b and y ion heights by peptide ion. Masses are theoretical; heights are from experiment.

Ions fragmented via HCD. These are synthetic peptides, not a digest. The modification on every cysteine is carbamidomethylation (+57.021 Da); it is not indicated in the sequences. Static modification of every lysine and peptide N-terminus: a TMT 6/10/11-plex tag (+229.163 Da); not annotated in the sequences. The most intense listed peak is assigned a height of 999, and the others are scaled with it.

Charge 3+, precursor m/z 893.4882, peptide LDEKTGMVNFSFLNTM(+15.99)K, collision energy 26
  343.254=370 b1
  376.276=999 y1
  458.281=469 b2
  472.794=74 b4++
  523.311=333 y2
  551.829=259 b6++
  587.324=185 b3
  617.349=579 b7++
  624.359=173 y3
  666.883=542 b8++
  723.905=863 b9++
  738.402=358 y4
  797.439=604 b10++
  840.955=925 b11++
  851.486=284 y5
  914.489=530 b12++
  971.031=444 b13++
  998.554=173 y6
  1028.053=284 b14++
  1046.570=74 y14++
  1078.577=136 b15++
  1085.586=234 y7
  1111.092=123 y15++
  1232.655=99 y8
  1233.691=136 b7
  1332.760=111 b8
  1346.698=111 y9
  1446.803=136 b9

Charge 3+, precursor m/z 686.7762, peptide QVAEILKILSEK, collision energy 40
  358.229=999 b1
  376.276=549 y1
  457.297=450 b2
  505.318=220 y2
  528.334=300 b3
  588.392=220 y6++
  592.350=759 y3
  620.905=839 b7++
  644.934=130 y7++
  657.377=769 b4
  701.476=190 y8++
  705.434=769 y4
  733.989=230 b9++
  765.997=110 y9++
  770.461=519 b5
  777.505=90 b10++
  801.516=370 y10++
  818.518=500 y5
  842.026=160 b11++
  851.050=470 y11++
  883.545=390 b6
  1175.776=120 y6
  1240.803=30 b7
  1288.860=100 y7
  1353.887=30 b8
  1401.944=30 y8

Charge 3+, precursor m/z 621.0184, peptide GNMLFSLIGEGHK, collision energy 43
  257.171=340 y2++
  285.682=190 y3++
  287.192=40 b1
  350.203=40 y4++
  376.276=929 y1
  378.714=160 y5++
  401.235=410 b2
  435.256=50 y6++
  513.335=230 y2
  532.275=999 b3
  535.314=20 y8++
  570.356=340 y3
  645.359=829 b4
  699.399=70 y4
  756.420=410 y5
  792.428=320 b5
  869.504=100 y6
  879.460=390 b6
  982.588=20 y7
  992.544=80 b7
  1069.620=20 y8
  1105.628=10 b8

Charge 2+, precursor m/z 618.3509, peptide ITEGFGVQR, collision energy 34
  175.119=999 y1
  303.178=90 y2
  343.254=719 b1
  402.246=30 y3
  444.302=230 b2
  459.267=100 y4
  573.345=480 b3
  606.336=50 y5
  630.366=430 b4
  663.357=689 y6
  777.434=300 b5
  792.400=210 y7
  834.456=939 b6
  893.448=939 y8
  933.524=460 b7
  1061.583=280 b8

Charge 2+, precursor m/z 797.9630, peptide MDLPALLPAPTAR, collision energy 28
  175.119=120 y1
  246.156=20 y2
  361.211=190 b1
  444.257=60 y4
  476.238=999 b2
  589.322=569 b3
  612.346=270 y6
  686.374=30 b4
  725.430=100 y7
  757.412=60 b5
  838.515=40 y8
  870.496=160 b6
  909.552=30 y9
  983.580=230 b7
  1006.604=480 y10
  1119.688=320 y11
  1151.670=50 b9
  1234.715=100 y12
  1349.770=10 b11
  1420.807=20 b12

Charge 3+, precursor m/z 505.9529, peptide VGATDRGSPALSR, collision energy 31
  175.119=539 y1
  262.151=60 y2
  272.166=230 y5++
  315.682=30 y6++
  329.239=120 b1
  375.235=60 y3
  386.260=50 b2
  415.240=350 b6++
  422.243=999 y8++
  443.751=50 b7++
  446.272=80 y4
  457.297=170 b3
  479.757=40 y9++
  487.267=220 b8++
  543.325=500 y5
  558.345=130 b4
  565.799=20 y11++
  571.312=500 b10++
  594.310=270 y12++
  627.854=529 b11++
  630.357=100 y6
  671.370=500 b12++
  673.372=569 b5
  687.378=390 y7
  958.506=20 y9
  1141.616=20 b10

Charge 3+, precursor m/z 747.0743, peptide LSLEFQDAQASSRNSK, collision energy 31
  343.254=200 b1
  367.230=10 y4++
  376.276=80 y1
  410.746=30 y5++
  430.286=90 b2
  454.262=30 y6++
  463.308=50 y2
  489.780=20 y7++
  543.370=90 b3
  553.809=30 y8++
  577.351=90 y3
  589.328=999 y9++
  646.841=60 y10++
  672.413=260 b4
  710.871=50 y11++
  784.405=200 y12++
  819.481=100 b5
  820.484=40 y5
  831.936=50 b13++
  848.926=130 y13++
  888.958=20 b14++
  905.468=130 y14++
  907.516=30 y6
  932.474=10 b15++
  947.540=50 b6
  948.984=410 y15++
  978.553=30 y7
  1062.567=420 b7
  1106.612=20 y8
  1133.604=60 b8
  1177.649=30 y9
  1261.663=30 b9
  1292.676=20 y10
  1332.700=20 b10
  1419.732=10 b11
  1420.734=20 y11
  1567.803=10 y12

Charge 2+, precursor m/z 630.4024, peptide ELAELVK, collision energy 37
  359.213=919 b1
  376.276=839 y1
  472.297=509 b2
  475.344=400 y2
  543.334=460 b3
  588.428=420 y3
  672.377=999 b4
  717.471=300 y4
  785.461=719 b5
  788.508=370 y5
  884.529=390 b6
  901.592=320 y6

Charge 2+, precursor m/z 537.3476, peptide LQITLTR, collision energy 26
  175.119=999 y1
  276.167=50 y2
  343.254=360 b1
  389.251=60 y3
  471.313=260 b2
  490.298=90 y4
  584.397=270 b3
  603.382=150 y5
  685.445=490 b4
  731.441=529 y6
  798.529=649 b5
  899.576=739 b6

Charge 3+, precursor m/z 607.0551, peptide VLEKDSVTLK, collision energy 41
  329.239=849 b1
  376.276=869 y1
  442.323=330 b2
  464.815=90 b4++
  489.360=400 y2
  522.329=999 b5++
  565.845=360 b6++
  571.365=400 b3
  590.407=659 y3
  615.379=220 b7++
  624.900=170 y7++
  665.903=250 b8++
  722.445=80 b9++
  745.963=380 y9++
  776.508=629 y5
  891.535=250 y6
  1043.650=170 b5
  1130.682=80 b6
  1229.751=50 b7
  1490.919=40 y9

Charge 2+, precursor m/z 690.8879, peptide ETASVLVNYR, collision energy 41
  175.119=559 y1
  338.182=150 y2
  359.213=390 b1
  452.225=140 y3
  460.260=210 b2
  531.298=220 b3
  551.294=100 y4
  618.330=779 b4
  664.378=130 y5
  717.398=999 b5
  763.446=80 y6
  830.482=689 b6
  850.478=160 y7
  921.515=200 y8
  929.551=170 b7
  1022.563=390 y9
  1043.593=90 b8